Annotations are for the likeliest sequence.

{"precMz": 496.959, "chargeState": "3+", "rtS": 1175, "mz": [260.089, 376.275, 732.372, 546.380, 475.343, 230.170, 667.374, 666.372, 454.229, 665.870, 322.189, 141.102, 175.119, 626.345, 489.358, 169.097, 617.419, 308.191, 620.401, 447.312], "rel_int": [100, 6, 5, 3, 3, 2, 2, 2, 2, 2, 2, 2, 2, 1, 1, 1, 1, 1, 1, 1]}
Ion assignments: 376.28: y1, 489.36: y2, 620.40: y3, 322.19: b3(2+), 626.35: b3-17, 230.17: cleaved tag
Match: (+229.16)-QREPEMLK(+229.16)
Estimated confidence: fairly high, 90%
Other possibilities: none close
Elemental formula: C59[13C]8H115N15[15N]2O18S | Monoisotopic mass: 1487.8536 Da | Protein match: Isoleucine--tRNA ligase (ileS, A0A6P1ZMJ1) | Residues: 23-30 | Organism: Oceanidesulfovibrio marinus | Precursor neutral mass: 1487.855 Da | Stretches of unproven order: Q1-E3, P4-E5

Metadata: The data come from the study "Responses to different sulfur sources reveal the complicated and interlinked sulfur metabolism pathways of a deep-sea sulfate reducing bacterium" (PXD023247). Origin (species): Oceanidesulfovibrio marinus. Recorded for this sample: run type: fraction series; strain: CS1; material: cells. Cleaved with trypsin. Mass spectrometer Q Exactive Plus, fragmentation HCD.